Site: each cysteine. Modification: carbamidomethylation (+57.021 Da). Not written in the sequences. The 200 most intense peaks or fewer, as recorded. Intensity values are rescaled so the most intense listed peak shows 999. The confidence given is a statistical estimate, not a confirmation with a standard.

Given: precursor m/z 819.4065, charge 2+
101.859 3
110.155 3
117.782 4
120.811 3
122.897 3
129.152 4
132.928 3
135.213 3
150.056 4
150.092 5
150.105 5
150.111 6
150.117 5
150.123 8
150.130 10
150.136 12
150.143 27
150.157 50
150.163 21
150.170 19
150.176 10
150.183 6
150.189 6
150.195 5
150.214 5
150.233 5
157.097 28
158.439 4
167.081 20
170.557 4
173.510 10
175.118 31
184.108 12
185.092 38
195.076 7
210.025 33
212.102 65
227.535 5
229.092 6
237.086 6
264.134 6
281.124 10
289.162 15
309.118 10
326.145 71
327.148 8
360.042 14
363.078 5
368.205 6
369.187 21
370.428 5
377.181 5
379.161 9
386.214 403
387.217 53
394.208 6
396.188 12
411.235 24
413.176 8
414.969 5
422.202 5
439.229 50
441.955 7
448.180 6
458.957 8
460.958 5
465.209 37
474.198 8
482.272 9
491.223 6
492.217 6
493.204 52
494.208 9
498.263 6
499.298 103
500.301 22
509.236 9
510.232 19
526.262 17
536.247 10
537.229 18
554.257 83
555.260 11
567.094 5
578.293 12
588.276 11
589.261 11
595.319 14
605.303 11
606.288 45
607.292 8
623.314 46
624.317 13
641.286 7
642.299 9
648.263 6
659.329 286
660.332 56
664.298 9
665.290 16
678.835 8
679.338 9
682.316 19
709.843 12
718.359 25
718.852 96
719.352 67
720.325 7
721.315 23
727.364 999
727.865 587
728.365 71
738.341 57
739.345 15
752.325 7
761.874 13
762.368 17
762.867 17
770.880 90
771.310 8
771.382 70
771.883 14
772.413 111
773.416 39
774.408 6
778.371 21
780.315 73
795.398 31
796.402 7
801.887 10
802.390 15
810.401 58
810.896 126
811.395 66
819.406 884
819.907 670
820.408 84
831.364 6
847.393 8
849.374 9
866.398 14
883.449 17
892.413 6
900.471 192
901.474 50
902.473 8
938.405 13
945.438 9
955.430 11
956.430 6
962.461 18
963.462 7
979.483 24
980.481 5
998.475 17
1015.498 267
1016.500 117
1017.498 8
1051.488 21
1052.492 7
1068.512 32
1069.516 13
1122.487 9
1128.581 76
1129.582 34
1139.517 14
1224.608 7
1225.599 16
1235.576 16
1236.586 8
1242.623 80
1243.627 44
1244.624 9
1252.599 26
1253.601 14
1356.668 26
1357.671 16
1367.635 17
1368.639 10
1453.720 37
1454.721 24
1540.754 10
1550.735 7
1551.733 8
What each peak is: 175.12 [y1 +R]; 289.16 [y2 +N]; 386.21 [y3 +P]; 499.30 [y4 +L]; 659.33 [y5 +C]; 772.41 [y6 +I]; 900.47 [y7 +Q]; 1015.50 [y8 +D]; 1128.58 [y9 +L]; 1242.62 [y10 +N]; 1356.67 [y11 +N]; 678.84 [y11++]; 1453.72 [y12 +P]; 727.36 [y12++]; 1540.75 [y13 +S]; 770.88 [y13++]; 185.09 [b2 +PS]; 396.19 [b4 +PN]; 510.23 [b5 +N]; 623.31 [b6 +L]; 738.34 [b7 +D]; 866.40 [b8 +Q]; 979.48 [b9 +I]; 1139.52 [b10 +C]; 1252.60 [b11 +L]; 368.21 [y3-H2O]; 369.19 [y3-NH3]; 482.27 [y4-NH3]; 642.30 [y5-NH3]; 883.45 [y7-NH3]; 998.48 [y8-NH3]; 1224.61 [y10-H2O]; 1225.60 [y10-NH3]; 718.36 [y12-H2O++]; 718.85 [y12-NH3++]; 761.87 [y13-H2O++]; 762.37 [y13-NH3++]; 167.08 [b2-H2O]; 264.13 [b3-H2O]; 379.16 [b4-NH3]; 492.22 [b5-H2O]; 493.20 [b5-NH3]; 605.30 [b6-H2O]; 606.29 [b6-NH3]; 720.33 [b7-H2O]; 721.32 [b7-NH3]; 849.37 [b8-NH3]; 962.46 [b9-NH3]; 1122.49 [b10-NH3]; 1235.58 [b11-NH3]; 157.10 [a2]; 595.32 [a6]; 810.40 [parent-H2O++]; 810.90 [parent-NH3++]; 819.41 [parent++]; 184.11 [internal-PN-CO]; 212.10 [internal-PN]; 229.09 [internal-NN]; 326.15 [internal-PNN]; 413.18 [internal-SPNN]; 439.23 [internal-PNNL]; 554.26 [internal-PNNLD]; 682.32 [internal-PNNLDQ]; 327.15 [internal-PNN isotope]; 387.22 [y3 isotope]; 494.21 [b5-NH3 isotope]; 500.30 [y4 isotope]; 555.26 [internal-PNNLD isotope]; 607.29 [b6-NH3 isotope]; 624.32 [b6 isotope]; 660.33 [y5 isotope]; 679.34 [y11++ isotope]; 719.35 [y12-NH3++ isotope]; 727.87 [y12++ isotope]; 728.37 [y12++ 2nd isotope]; 739.35 [b7 isotope]; 762.87 [y13-NH3++ isotope]; 771.38 [y13++ isotope]; 771.88 [y13++ 2nd isotope]; 773.42 [y6 isotope]; 811.40 [parent-NH3++ isotope]; 819.91 [parent++ isotope]; 820.41 [parent++ 2nd isotope]; 901.47 [y7 isotope]; 902.47 [y7 2nd isotope]; 963.46 [b9-NH3 isotope]; 980.48 [b9 isotope]; 1016.50 [y8 isotope]; 1017.50 [y8 2nd isotope]; 1129.58 [y9 isotope]; 1236.59 [b11-NH3 isotope]; 1243.63 [y10 isotope]; 1244.62 [y10 2nd isotope]; 1253.60 [b11 isotope]; 1357.67 [y11 isotope]; 1454.72 [y12 isotope]
Candidates, best first:
#1 PSPNNLDQICLPNR (confidence 0.99)
Modifications: only the fixed ones
Elemental formula: C68H112N22O23S
Monoisotopic mass: 1636.7991 Da
Precursor mass error: -0.4 ppm
Explained intensity: 88%
Cleavages seen: 13 of 13
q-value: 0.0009
Protein: Extracellular matrix protein 1 (ECM1, F6QYS3)
Position in protein: 194-207
Protein's organism: Equus caballus

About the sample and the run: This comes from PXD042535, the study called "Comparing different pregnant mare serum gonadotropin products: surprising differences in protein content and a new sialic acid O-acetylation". Sample source (organism): Equus caballus. Enzymatic digestion was performed using trypsin. Acquired on Q Exactive.